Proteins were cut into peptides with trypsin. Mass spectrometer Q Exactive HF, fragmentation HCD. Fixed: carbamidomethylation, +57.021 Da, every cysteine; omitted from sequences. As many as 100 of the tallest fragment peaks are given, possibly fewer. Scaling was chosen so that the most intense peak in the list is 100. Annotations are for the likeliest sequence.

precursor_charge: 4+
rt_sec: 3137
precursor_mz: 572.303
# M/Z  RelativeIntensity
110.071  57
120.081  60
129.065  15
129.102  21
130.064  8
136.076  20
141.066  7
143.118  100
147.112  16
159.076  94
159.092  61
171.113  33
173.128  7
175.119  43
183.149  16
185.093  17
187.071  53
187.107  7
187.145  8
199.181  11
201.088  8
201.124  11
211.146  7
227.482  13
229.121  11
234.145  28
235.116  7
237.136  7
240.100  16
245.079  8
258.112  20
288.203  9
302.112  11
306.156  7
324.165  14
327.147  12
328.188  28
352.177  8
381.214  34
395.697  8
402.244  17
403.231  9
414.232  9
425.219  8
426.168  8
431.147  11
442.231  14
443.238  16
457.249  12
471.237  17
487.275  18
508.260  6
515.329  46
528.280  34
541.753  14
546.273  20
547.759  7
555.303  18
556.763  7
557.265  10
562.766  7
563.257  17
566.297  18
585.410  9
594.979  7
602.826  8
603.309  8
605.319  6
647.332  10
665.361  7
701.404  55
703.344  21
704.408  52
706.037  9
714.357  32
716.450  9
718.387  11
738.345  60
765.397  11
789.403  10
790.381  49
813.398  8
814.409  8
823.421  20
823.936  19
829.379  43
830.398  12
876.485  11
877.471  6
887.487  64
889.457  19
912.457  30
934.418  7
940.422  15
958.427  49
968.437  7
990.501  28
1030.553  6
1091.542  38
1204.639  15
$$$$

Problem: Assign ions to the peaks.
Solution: 110.071 = imm(H), 120.081 = imm(F), 136.076 = imm(Y), 143.118 = a(2), 171.113 = b(2), 175.119 = y(1), 306.156 = SVH-H2O internal, 324.165 = SVH internal, 352.177 = y(5)(2+), 395.697 = y(6)(2+), 403.231 = y(3), 442.231 = PSTGV internal, 471.237 = FSVH internal, 546.273 = y(9)(2+), 566.297 = y(4), 594.979 = y(16)(3+), 602.826 = y(10)(2+), 703.344 = y(5), 706.037 = y(19)(3+), 790.381 = y(6), 823.421 = y(15)(2+), 889.457 = y(7), 990.501 = y(8), 1091.542 = y(9), 1204.639 = y(10)

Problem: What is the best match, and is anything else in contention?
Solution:
1. GLFSVHPSTGVITTVSHYLDR [99%]

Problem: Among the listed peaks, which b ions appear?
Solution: b2.

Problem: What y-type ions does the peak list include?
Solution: y1, y3, y4, y5, y6, y7, y8, y9, y10, y15, y16 and y19.

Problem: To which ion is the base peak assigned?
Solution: The peak at m/z 143.118 is a(2): the first 2 residues (GL), charge 1+, minus CO.

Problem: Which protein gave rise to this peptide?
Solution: Desmocollin-3 (DSC3, Q28060), residues 292 to 312.